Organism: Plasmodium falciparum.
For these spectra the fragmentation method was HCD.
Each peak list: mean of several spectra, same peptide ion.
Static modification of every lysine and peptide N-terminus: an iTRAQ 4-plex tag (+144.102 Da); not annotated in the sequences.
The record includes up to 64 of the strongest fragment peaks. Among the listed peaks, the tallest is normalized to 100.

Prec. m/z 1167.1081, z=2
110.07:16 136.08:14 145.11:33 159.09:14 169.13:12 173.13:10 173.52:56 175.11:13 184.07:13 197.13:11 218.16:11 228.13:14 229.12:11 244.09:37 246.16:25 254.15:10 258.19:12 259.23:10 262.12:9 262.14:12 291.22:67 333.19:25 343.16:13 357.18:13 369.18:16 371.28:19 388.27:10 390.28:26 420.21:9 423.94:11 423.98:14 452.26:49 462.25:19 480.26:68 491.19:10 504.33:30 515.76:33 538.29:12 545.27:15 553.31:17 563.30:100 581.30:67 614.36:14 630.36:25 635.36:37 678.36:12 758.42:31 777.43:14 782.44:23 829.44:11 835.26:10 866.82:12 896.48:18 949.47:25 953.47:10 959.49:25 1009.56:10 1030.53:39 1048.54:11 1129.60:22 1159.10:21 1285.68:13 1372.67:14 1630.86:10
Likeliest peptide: TSFTPVGDVFELNFMNVK
Certainty: firm
Competing matches: -
Modified residues: only the fixed ones
Elemental formula: C102[13C]6H165N23[15N]2O30S
Calculated monoisotopic mass: 2332.2017 Da
Peaks accounted for: b4-H2O at 563.30 | b3 at 480.26 | y1 at 291.22 | b4 at 581.30 | a3 at 452.26 | b9-H2O at 1030.53 | y4 at 635.36 | tag ion at 145.11 | y3 at 504.33 | y2 at 390.28 | b1 at 246.16 | b2 at 333.19 | b8 at 949.47 | y5 at 782.44 | b3-H2O at 462.25 | y6 at 896.48 | a4 at 553.31 | internal PVGD at 369.18 | b6 at 777.43 | internal LN at 228.13 | y9 at 1285.68 | internal ELN at 357.18 | internal PV-CO at 169.13 | b5 at 678.36 | a1 at 218.16 | internal PV at 197.13 | b9 at 1048.54 | y7 at 1009.56 | internal PVG at 254.15 | internal NF at 262.12